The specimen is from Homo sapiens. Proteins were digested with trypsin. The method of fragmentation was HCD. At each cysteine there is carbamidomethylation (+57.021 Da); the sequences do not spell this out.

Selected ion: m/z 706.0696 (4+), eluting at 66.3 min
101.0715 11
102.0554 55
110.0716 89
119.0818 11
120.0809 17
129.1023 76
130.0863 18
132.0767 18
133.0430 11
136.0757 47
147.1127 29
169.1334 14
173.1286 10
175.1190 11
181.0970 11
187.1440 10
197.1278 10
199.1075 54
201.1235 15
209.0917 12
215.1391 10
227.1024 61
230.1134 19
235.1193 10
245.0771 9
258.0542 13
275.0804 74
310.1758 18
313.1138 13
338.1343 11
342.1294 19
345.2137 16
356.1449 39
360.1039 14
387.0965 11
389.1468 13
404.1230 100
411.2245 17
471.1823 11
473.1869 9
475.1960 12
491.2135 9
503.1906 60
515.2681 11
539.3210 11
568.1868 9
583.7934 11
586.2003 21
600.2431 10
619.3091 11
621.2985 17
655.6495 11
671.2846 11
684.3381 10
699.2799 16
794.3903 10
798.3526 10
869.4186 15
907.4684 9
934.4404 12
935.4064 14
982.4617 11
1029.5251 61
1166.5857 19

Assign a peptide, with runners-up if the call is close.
{"NCEVPEEPEDEDLVHPTYEKTYK": "almost certain, 99%"}

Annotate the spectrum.
* 102.0554 = immonium E
* 110.0716 = immonium H
* 129.1023 = y1-H2O
* 130.0863 = y1-NH3
* 133.0430 = immonium C(cam)
* 136.0757 = immonium Y
* 147.1127 = y1
* 169.1334 = int(VP-CO)
* 181.0970 = int(PT-H2O)
* 197.1278 = int(VP)
* 199.1075 = int(PT)
* 209.0917 = int(PE-H2O)
* 227.1024 = int(PE)
* 235.1193 = int(HP)
* 245.0771 = int(ED)
* 258.0542 = b2-NH3
* 275.0804 = b2
* 310.1758 = y2
* 338.1343 = int(PEE-H2O)
* 342.1294 = int(PED)
* 356.1449 = int(PEE)
* 360.1039 = int(DED)
* 387.0965 = b3-NH3
* 389.1468 = int(CEV)
* 404.1230 = b3
* 411.2245 = y3
* 473.1869 = int(DEDL)
* 475.1960 = a4
* 491.2135 = int(PTYE)
* 503.1906 = b4
* 515.2681 = y8²⁺
* 539.3210 = y4
* 583.7934 = y9²⁺
* 586.2003 = int(PEDED)
* 600.2431 = b5
* 619.3091 = int(PTYEK)
* 699.2799 = int(PEDEDL)
* 869.4186 = y14²⁺
* 982.4617 = y16²⁺
* 1029.5251 = y8
* 1166.5857 = y9

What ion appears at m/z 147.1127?
The identity of the m/z 147.1127 peak is y1: the last residue (K), charge 1+.